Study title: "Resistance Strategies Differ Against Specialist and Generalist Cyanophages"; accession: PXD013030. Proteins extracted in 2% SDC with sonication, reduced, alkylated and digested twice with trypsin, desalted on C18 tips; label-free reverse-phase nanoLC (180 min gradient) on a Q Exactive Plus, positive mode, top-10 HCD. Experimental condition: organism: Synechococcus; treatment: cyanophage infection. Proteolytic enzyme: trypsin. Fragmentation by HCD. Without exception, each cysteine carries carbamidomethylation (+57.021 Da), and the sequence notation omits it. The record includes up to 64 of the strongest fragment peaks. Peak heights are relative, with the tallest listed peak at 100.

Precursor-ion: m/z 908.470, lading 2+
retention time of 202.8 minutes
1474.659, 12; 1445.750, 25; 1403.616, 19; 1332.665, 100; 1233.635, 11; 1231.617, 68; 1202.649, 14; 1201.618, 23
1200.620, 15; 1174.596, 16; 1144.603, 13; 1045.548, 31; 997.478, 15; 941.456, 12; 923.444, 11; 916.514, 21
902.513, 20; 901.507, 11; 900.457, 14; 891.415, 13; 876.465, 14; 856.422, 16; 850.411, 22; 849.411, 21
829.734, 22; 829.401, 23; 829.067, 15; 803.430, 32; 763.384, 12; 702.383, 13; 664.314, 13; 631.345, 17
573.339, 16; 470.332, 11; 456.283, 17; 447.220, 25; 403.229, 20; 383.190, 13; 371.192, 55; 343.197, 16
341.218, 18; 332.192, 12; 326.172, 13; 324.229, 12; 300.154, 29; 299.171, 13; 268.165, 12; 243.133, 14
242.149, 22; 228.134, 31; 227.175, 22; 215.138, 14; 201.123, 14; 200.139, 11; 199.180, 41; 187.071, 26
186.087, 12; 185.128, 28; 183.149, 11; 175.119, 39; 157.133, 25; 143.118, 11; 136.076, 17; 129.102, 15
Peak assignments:
* 175.119 = y1
* 403.229 = y3
* 573.339 = y5
* 702.383 = y6
* 803.430 = y7
* 916.514 = y8
* 1045.548 = y9
* 1174.596 = y10
* 1231.617 = y11
* 1332.665 = y12
* 1445.750 = y13
* 185.128 = b2
* 242.149 = b3
* 371.192 = b4
* 157.133 = a2
* 343.197 = a4
* 300.154 = int(LGE)
Best hit: ALGEITGEELTEAVLDR
Est. probability: 99%
Modifications: none | Calculated monoisotopic mass: 1814.9262 Da | Bond coverage: 13 of 16 | Measured neutral mass: 1814.925 Da